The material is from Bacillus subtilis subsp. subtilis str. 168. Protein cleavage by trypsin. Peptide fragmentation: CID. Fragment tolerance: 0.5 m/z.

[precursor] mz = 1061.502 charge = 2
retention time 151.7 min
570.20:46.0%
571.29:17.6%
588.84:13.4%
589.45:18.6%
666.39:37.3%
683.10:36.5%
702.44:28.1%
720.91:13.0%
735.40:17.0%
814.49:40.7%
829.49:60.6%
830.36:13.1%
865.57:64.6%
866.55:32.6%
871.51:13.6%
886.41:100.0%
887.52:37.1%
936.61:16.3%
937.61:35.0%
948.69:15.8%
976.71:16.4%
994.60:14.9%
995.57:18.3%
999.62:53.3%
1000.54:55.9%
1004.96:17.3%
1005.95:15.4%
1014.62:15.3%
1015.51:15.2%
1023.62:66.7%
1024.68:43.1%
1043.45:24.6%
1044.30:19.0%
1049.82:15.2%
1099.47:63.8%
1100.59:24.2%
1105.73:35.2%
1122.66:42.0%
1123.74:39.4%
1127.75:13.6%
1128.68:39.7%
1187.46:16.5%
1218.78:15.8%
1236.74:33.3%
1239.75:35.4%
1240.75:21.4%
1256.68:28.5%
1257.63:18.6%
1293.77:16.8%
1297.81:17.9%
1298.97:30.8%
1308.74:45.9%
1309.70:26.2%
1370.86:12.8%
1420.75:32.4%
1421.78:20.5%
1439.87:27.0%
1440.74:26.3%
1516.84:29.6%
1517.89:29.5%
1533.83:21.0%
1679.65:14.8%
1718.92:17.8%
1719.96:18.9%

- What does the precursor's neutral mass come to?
  Subtract 1.00728 from the m/z and multiply the result by 2: 2120.989 Da.

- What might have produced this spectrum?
  1) (pyro)-QASNWLMGEVSAYLNAEQK (99%)

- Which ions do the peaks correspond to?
  589.45 → y5
702.44 → y6
865.57 → y7
936.61 → y8
1023.62 → y9
1122.66 → y10
1308.74 → y12
1439.87 → y13
570.20 → b5
814.49 → b7
871.51 → b8
1000.54 → b9
1099.47 → b10
1420.75 → b13
1533.83 → b14
1718.92 → b16
666.39 → b6-NH3
1516.84 → b14-NH3
571.29 → b5 isotope
866.55 → y7 isotope
1024.68 → y9 isotope
1100.59 → b10 isotope
1309.70 → y12 isotope
1440.74 → y13 isotope
1517.89 → b14-NH3 isotope
1719.96 → b16 isotope

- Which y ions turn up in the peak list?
  y5, y6, y7, y8, y9, y10, y12 and y13.

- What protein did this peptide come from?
  Aspartyl/glutamyl-tRNA(Asn/Gln) amidotransferase subunit B (gatB, O30509), residues 340 to 358.

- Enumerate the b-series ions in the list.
  b5, b7, b8, b9, b10, b13, b14 and b16.